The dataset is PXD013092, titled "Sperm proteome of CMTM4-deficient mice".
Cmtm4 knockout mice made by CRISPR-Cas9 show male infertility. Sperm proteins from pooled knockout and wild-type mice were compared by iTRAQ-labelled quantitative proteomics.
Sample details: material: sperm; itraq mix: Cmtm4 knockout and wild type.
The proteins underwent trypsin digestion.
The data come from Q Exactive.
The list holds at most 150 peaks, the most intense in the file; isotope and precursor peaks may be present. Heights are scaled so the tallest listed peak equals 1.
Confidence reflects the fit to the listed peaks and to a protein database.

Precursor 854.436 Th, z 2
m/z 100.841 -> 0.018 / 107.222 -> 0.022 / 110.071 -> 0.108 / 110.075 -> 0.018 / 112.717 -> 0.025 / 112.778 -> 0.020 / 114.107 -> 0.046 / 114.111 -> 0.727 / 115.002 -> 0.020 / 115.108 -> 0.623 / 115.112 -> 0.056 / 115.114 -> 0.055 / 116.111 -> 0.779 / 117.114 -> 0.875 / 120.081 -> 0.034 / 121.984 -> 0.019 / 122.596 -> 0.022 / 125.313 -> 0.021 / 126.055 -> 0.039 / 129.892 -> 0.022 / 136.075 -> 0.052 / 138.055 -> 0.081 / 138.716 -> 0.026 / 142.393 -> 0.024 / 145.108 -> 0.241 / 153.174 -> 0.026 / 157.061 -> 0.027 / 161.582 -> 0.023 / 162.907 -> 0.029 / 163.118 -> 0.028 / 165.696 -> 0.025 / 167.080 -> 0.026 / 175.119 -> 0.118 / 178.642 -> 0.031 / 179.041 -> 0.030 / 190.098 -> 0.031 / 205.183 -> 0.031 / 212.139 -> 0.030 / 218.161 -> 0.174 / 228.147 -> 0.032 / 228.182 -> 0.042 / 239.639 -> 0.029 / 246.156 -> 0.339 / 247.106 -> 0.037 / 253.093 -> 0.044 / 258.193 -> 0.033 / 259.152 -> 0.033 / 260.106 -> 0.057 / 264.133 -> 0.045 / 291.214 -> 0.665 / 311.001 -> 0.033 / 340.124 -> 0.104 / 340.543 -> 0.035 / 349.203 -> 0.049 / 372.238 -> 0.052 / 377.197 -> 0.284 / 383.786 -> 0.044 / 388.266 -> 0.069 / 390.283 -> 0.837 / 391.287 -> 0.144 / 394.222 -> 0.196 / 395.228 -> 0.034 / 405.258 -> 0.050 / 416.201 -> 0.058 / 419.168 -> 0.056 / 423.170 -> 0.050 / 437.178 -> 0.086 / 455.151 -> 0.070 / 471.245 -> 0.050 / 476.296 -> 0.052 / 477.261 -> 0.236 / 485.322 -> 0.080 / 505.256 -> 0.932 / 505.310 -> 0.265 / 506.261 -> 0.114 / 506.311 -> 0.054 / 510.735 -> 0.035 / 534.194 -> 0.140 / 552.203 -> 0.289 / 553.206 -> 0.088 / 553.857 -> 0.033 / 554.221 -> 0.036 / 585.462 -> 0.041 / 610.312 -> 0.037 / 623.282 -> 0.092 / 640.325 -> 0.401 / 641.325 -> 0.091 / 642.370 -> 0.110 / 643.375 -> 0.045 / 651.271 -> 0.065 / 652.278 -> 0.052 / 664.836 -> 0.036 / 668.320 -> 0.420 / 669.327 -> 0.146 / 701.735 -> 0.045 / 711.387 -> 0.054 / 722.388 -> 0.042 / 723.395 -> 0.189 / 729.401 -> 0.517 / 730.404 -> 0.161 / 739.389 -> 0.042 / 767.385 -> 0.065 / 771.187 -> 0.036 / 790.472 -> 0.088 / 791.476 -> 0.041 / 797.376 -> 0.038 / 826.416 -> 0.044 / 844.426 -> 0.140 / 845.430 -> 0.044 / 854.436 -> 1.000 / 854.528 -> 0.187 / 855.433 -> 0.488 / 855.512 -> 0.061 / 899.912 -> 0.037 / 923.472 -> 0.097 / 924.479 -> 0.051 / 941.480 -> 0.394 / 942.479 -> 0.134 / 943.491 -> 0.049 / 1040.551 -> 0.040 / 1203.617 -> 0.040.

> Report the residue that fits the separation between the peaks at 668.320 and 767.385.
A difference of 99.065 is observed; it matches valine (V), residue mass 99.068.

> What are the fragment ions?
y1 +K[iTRAQ4plex] 291.214
y2 +V 390.283
y3 +D 505.310
y4 +H 642.370
y5 +S 729.401
y6 +N[Deamidated] 844.426
y7 +P 941.480
y7^2+ 471.245
y8 +V 1040.551
y9 +Y 1203.617
b1 +[iTRAQ4plex]-T 246.156
b2 +M 377.197
b3 +Q 505.256
b4 +Y 668.320
b5 +V 767.385
y5-18 711.387
y6-18 826.416
y7-18 923.472
a1 218.161
a2 349.203
a3 477.261
a4 640.325
a5 739.389
precursor^2+ 854.436
HD internal 253.093
MQ internal 260.106
N[Deamidated]SH internal 340.124
MQY internal 423.170
PN[Deamidated]SH internal 437.178
N[Deamidated]SHD internal 455.151
PN[Deamidated]SHD internal 552.203
PN[Deamidated]SHDV internal 651.271
immonium H 110.071
immonium Y 136.075
intact tag 145.108
reporter 114.107
reporter 114.111
reporter 115.108
reporter 115.112
reporter 115.114
reporter 116.111
reporter 117.114
y2 isotope 391.287
b3 isotope 506.261
y3 isotope 506.311
PN[Deamidated]SHD internal isotope 553.206
a4 isotope 641.325
y4 isotope 643.375
PN[Deamidated]SHDV internal isotope 652.278
b4 isotope 669.327
y5 isotope 730.404
y6 isotope 845.430
y7-18 isotope 924.479
y7 isotope 942.479

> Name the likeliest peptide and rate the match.
[iTRAQ4plex]-TMQYVPN[Deamidated]SHDVK[iTRAQ4plex] (confidence 99%)

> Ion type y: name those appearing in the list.
y1, y2, y3, y4, y5, y6, y7, y8 and y9.

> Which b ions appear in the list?
b1, b2, b3, b4 and b5.

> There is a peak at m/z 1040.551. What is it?
It is y8 at m/z 1040.551: the last 8 residues (VPNSHDVK), charge 1+.